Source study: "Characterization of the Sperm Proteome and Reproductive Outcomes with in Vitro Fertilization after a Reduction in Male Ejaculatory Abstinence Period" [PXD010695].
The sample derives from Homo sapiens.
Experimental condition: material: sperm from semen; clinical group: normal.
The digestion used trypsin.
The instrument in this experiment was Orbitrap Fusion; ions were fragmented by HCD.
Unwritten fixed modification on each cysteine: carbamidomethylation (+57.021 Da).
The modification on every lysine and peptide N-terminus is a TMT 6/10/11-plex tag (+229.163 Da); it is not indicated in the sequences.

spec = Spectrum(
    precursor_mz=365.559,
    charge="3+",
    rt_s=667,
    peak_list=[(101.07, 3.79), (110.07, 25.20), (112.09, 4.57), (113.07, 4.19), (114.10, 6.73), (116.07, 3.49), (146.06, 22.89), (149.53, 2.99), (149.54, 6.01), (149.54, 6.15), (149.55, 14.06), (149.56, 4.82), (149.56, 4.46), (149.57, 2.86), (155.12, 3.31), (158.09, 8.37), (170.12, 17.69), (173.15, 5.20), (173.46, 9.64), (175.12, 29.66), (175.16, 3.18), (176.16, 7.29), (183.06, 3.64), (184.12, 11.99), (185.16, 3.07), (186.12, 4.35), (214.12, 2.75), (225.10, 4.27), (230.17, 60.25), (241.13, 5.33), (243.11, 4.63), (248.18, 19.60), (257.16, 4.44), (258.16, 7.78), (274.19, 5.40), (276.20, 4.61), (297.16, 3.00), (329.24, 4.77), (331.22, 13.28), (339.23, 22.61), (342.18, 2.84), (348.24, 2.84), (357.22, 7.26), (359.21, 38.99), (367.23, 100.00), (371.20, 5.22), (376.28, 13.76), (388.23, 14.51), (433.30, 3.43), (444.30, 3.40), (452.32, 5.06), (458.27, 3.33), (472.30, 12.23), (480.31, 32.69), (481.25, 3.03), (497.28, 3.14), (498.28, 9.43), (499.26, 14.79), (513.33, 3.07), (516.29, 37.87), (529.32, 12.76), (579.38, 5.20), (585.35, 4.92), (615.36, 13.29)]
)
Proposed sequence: HLVQNVR (very strong, 99%)
Mods: only the fixed ones; Intensity explained: 58%; Cleavages seen: 6 of 6; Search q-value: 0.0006; From protein: Heparan-sulfate 6-O-sulfotransferase 1 (HS6ST1, O60243); Organism: Homo sapiens; Measured neutral mass: 1093.655 Da; Order not shown by the fragments: none
Peak assignments: 101.07 [immonium Q]; 110.07 [immonium H]; 112.09 [immonium R-NH3]; 158.09 [y1-NH3]; 175.12 [y1]; 184.12 [b1^2]; 186.12 [NV-CO internal]; 214.12 [NV internal]; 230.17 [cleaved tag]; 243.11 [QN internal]; 257.16 [y2-NH3]; 274.19 [y2]; 339.23 [a1]; 342.18 [VQN internal]; 367.23 [b1]; 371.20 [y3-NH3]; 388.23 [y3]; 452.32 [a2]; 480.31 [b2]; 498.28 [y4-H2O]; 499.26 [y4-NH3]; 516.29 [y4]; 579.38 [b3]; 615.36 [y5]